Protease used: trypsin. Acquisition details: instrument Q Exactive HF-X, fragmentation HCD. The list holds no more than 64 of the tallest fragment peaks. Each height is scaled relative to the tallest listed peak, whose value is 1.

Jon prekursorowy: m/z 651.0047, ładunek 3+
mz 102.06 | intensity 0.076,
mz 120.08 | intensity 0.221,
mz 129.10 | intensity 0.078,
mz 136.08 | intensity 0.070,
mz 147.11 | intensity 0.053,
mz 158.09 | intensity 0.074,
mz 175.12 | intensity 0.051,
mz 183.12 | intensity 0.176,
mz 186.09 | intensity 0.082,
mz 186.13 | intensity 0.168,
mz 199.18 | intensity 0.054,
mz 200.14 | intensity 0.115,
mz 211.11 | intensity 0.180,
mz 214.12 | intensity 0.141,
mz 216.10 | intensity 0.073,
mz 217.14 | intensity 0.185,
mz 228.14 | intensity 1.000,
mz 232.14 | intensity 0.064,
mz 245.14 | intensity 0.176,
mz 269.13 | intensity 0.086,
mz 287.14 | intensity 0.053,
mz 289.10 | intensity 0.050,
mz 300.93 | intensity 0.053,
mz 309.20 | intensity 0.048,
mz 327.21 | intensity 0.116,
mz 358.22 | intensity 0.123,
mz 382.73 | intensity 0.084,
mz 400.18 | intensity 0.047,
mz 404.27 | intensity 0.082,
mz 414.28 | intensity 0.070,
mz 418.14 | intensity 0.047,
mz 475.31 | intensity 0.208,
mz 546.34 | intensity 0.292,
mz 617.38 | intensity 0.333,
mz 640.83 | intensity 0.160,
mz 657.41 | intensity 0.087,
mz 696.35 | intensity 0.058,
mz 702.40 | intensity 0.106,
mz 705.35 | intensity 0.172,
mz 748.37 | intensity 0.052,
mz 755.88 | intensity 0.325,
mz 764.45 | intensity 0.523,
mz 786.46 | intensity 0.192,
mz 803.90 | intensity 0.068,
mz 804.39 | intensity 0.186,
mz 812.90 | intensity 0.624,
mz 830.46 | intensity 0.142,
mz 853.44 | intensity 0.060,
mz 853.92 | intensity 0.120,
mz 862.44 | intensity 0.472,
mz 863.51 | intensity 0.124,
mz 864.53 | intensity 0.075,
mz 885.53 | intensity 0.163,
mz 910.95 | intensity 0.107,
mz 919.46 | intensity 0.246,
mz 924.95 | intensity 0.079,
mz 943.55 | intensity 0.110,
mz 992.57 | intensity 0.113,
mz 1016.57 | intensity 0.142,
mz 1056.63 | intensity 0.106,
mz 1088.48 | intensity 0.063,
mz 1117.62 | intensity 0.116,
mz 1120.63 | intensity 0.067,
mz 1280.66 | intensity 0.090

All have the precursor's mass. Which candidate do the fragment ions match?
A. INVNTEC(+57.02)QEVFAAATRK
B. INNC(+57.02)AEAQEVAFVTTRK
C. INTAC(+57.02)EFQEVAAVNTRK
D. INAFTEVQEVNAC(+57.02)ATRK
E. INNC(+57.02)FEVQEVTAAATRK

A

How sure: 0.99
Peak annotations: E immonium at 102.06; F immonium at 120.08; y1-18 at 129.10; y1 at 147.11; internal NV-28 at 186.13; a2 at 200.14; b2-17 at 211.11; internal NV at 214.12; internal NT at 216.10; b2 at 228.14; internal C(+57.02)Q at 289.10; y6^2 at 309.20; b3 at 327.21; y7^2 at 382.73; y3 at 404.27; y4 at 475.31; y5 at 546.34; y6 at 617.38; y11^2 at 640.83; y12-18^2 at 696.35; y12^2 at 705.35; y13^2 at 755.88; y7 at 764.45; y14-18^2 at 803.90; y14-17^2 at 804.39; y14^2 at 812.90; y15-18^2 at 853.44; y15-17^2 at 853.92; y15^2 at 862.44; y16-17^2 at 910.95; y16^2 at 919.46; y9 at 992.57; b9 at 1088.48; y10 at 1120.63; y11 at 1280.66
Probably co-isolated: NATMVEAQLIGR [z=2] - y1 at 175.12; b2 at 186.09; y2 at 232.14; b3 at 287.14; y6 at 657.41; y7 at 786.46; y8 at 885.53; y9 at 1016.57; y10 at 1117.62